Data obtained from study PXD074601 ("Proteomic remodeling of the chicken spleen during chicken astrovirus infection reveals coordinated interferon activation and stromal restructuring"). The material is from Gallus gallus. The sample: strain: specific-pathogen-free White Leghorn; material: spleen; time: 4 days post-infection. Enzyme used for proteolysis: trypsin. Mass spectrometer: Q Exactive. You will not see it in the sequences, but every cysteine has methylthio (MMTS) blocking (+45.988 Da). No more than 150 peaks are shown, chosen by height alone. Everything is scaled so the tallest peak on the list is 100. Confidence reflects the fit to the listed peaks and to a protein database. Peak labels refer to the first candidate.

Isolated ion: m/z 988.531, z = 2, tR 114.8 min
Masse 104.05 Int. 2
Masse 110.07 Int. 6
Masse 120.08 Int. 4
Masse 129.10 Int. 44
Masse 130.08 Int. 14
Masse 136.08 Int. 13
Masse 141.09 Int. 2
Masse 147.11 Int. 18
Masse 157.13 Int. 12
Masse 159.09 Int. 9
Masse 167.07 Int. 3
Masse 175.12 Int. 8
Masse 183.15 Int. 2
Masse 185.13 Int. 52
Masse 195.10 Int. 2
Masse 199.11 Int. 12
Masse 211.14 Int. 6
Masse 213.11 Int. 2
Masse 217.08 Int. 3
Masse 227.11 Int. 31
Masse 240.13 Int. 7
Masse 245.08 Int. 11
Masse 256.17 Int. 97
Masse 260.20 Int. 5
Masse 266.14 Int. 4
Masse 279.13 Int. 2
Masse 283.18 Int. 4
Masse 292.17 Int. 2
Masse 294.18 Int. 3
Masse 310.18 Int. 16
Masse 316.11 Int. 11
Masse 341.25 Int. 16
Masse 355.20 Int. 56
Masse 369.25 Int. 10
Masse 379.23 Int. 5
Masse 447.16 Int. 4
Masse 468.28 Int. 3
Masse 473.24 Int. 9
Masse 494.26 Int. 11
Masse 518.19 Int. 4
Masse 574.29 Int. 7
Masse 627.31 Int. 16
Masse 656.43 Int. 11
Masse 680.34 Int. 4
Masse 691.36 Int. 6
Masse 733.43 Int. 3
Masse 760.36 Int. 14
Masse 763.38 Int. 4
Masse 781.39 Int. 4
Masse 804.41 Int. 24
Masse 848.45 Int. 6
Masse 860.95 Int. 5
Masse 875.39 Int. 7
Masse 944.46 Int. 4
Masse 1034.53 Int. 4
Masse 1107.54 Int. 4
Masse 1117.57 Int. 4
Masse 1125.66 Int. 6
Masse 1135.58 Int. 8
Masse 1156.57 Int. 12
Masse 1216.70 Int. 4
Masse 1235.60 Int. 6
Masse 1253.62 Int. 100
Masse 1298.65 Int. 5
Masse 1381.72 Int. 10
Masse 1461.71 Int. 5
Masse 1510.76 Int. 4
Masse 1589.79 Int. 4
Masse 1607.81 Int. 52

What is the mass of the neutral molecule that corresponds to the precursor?
It is 1975.047 Da, since (m/z − 1.00728) × 2 gives that value.

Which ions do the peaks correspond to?
147.11 y1+ +K, 310.18 y2+ +Y, 473.24 y3+ +Y, 574.29 y4+ +T, 760.36 y5+ +W, 875.39 y6+ +D, 1156.57 y9+ +PAI, 1253.62 y10+ +P, 627.31 y10++, 1381.72 y11+ +K, 691.36 y11++, 1510.76 y12+ +E, 1607.81 y13+ +P, 804.41 y13++, 860.95 y14++ +L, 185.13 b2+ +LA, 256.17 b3+ +A, 369.25 b4+ +L, 1216.70 b12+, 129.10 y1-H2O+, 292.17 y2-H2O+, 1235.60 y10-H2O+, 1589.79 y13-H2O+, 341.25 a4+, 183.15 internal LP-CO, 211.14 internal LP, 355.20 internal PEK, 379.23 internal PPAI, 468.28 internal LPEK, 494.26 internal PPAID, 680.34 internal PPAIDW, 136.08 imm(Y), 159.09 imm(W)

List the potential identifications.
1. LAALPEKPPAIDWTYYK [0.99]

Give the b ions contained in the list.
b2, b3, b4 and b12.

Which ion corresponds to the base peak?
m/z 1253.62: y10+, the last 10 residues (PPAIDWTYYK), charge 1+.